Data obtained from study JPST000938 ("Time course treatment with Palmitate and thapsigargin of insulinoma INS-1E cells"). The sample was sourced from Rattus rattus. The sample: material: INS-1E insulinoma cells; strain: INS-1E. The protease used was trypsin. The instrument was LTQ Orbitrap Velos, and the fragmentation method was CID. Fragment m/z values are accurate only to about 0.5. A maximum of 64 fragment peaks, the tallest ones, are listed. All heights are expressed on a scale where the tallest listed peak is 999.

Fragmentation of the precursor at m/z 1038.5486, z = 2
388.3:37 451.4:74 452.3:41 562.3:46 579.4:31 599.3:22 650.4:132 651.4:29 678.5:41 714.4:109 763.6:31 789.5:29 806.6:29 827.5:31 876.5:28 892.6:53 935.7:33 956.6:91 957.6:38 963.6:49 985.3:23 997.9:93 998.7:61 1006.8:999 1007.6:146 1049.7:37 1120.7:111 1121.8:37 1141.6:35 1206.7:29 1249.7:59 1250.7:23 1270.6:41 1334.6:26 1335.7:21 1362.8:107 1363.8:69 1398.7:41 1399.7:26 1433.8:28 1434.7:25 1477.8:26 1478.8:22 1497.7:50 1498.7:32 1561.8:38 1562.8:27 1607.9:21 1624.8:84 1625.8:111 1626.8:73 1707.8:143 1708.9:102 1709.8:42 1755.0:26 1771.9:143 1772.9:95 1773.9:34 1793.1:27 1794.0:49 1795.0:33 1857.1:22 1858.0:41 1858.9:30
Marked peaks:
mz,ion
451.4,y1
579.4,y2
678.5,y3
806.6,y4
935.7,y5
1049.7,y6
1120.7,y7
1249.7,y8
1362.8,y9
1477.8,y10
1624.8,y11
452.3,b1
599.3,b2
714.4,b3
827.5,b4
956.6,b5
1141.6,b7
1270.6,b8
1398.7,b9
1497.7,b10
1625.8,b11
562.3,y2-NH3
789.5,y4-NH3
957.6,b5 isotope
1121.8,y7 isotope
1250.7,y8 isotope
1363.8,y9 isotope
1399.7,b9 isotope
1478.8,y10 isotope
1498.7,b10 isotope
1626.8,b11 isotope
Candidate sequences:
1. [iTRAQ8plex]-M[Oxidation]FDLEANEQVQK[iTRAQ8plex] - 99%
Mods: an iTRAQ 8-plex tag on the N-terminus, oxidation on M1 and an iTRAQ 8-plex tag on K12 | Theoretical neutral mass: 2075.0819 Da | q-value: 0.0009 | Protein match: A-type potassium channel modulatory protein DPP6 (Dpp6, P46101) | Precursor neutral mass: 2075.083 Da | Residues whose order the peaks leave open: none